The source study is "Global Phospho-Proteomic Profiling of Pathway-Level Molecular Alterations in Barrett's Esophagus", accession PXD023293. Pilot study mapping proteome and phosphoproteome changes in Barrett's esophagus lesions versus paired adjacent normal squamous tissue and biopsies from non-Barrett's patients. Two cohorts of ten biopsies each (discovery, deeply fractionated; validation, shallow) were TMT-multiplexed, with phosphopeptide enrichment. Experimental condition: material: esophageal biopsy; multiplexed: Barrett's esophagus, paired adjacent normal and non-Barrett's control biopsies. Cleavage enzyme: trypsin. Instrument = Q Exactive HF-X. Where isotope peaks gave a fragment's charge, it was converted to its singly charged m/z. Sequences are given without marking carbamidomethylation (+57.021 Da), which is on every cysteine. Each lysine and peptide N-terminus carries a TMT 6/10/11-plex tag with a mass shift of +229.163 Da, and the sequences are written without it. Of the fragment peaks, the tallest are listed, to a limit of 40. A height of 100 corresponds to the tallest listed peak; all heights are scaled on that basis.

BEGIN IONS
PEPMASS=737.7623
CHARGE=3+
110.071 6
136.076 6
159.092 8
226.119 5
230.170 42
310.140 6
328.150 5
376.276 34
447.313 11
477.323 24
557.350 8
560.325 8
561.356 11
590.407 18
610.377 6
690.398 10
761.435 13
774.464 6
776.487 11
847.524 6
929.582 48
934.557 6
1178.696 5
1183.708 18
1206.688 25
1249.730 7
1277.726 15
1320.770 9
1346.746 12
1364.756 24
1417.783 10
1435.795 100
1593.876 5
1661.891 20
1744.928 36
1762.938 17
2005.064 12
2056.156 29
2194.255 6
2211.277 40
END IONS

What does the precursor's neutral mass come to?
Neutral mass: 2210.265 Da; formula: (m/z − 1.00728) × 3.

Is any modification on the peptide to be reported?
Nope.

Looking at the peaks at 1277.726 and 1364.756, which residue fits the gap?
The observed gap, 87.030, agrees with the residue mass of serine (S), 87.032.

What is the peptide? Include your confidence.
AGKVDYNASAWLTK (0.99)

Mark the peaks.
376.276 → y1
477.323 → y2
590.407 → y3
776.487 → y4
847.524 → y5
934.557 → y6
560.325 → y8^2
929.582 → b5
1206.688 → b7
1277.726 → b8
1364.756 → b9
1435.795 → b10
1346.746 → b9-H2O
1417.783 → b10-H2O
1178.696 → a7
1249.730 → a8
2211.277 → prec
136.076 → Imm-Y
159.092 → Imm-W
230.170 → cleaved tag

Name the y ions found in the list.
y1, y2, y3, y4, y5, y6 and y8.